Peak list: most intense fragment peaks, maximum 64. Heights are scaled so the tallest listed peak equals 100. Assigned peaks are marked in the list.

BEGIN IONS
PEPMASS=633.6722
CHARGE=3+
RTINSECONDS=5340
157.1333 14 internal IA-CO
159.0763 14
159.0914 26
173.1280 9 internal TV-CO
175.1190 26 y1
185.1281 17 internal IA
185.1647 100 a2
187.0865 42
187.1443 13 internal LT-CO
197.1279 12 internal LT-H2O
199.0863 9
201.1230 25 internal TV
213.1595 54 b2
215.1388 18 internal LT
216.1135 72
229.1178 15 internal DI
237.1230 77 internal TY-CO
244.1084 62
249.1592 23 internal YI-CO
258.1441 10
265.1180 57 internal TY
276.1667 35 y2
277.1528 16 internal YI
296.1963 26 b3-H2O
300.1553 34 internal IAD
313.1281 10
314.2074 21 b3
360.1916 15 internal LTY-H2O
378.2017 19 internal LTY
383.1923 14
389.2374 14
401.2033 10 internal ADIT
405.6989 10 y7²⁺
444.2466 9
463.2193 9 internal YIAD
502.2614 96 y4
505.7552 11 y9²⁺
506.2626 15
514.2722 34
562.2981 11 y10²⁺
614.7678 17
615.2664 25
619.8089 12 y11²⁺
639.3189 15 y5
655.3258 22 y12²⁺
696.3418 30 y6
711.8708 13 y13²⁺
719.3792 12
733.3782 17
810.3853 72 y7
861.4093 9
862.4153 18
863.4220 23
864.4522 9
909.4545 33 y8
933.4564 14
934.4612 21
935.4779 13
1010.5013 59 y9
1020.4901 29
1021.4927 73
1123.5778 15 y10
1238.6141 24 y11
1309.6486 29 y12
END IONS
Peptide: VLTYIADITVNGHPETR [99%]
Mods: none
Calculated monoisotopic mass: 1897.9898 Da
Mass error: +2.6 ppm
Share of listed intensity explained: 64%
Backbone bonds with an ion: 14 of 16
From protein: Pyruvate carboxylase (pyc, Q5LU87)
Location: 470-486
Species: Ruegeria pomeroyi
Order not fixed by the main ion series: V1-L2, P14-E15

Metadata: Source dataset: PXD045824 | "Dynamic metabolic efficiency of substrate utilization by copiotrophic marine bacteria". Species in the dataset: Alteromonas macleodii and Ruegeria pomeroyi DSS-3. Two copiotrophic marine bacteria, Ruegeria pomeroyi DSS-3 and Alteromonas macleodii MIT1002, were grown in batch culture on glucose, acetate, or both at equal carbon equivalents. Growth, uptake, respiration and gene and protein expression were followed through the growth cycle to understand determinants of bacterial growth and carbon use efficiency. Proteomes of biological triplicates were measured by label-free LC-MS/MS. Conditions of this sample: strain: DSS-3; material: cells; medium: acetate. Peptides were produced with trypsin as the protease. Instrument used: Orbitrap Fusion.